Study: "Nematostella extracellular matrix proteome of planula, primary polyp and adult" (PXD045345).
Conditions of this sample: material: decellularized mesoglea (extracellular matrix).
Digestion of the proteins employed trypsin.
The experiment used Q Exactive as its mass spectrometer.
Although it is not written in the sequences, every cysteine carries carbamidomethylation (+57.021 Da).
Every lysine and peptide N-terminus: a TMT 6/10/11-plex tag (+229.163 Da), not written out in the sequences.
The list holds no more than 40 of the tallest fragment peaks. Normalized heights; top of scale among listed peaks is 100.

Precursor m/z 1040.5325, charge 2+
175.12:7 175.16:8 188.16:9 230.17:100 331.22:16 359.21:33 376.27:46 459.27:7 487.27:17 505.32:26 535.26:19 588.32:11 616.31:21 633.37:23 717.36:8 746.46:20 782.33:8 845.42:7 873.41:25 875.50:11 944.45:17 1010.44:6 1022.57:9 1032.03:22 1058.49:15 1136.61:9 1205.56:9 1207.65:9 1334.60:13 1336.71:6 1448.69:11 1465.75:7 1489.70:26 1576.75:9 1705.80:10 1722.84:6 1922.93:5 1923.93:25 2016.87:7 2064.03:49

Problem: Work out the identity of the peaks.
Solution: {"376.27": "y1+ +K", "505.32": "y2+ +E", "633.37": "y3+ +Q", "746.46": "y4+ +L", "875.50": "y5+ +E", "1022.57": "y6+ +F", "1136.61": "y7+ +N", "1207.65": "y8+ +A", "359.21": "b1+ +E", "487.27": "b2+ +Q", "616.31": "b3+ +E", "873.41": "b5+ +EQ", "944.45": "b6+ +A", "1058.49": "b7+ +N", "1205.56": "b8+ +F", "1334.60": "b9+ +E", "1576.75": "y11-NH3+", "331.22": "a1+", "459.27": "a2+", "588.32": "a3+", "845.42": "a5+", "1032.03": "parent-NH3++", "230.17": "tag ion"}

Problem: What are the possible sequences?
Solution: EQEEQANFELQEK
Confidence: 99%

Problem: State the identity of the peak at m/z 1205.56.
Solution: For m/z 1205.56, the assignment is b8+: the first 8 residues (EQEEQANF), charge 1+.

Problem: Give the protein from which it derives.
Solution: Band 7 domain-containing protein (NEMVEDRAFT_v1g231988, A7RM36), residues 2594 to 2606.

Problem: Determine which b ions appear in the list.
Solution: b1, b2, b3, b5, b6, b7, b8 and b9.

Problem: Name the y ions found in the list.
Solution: y1, y2, y3, y4, y5, y6, y7 and y8.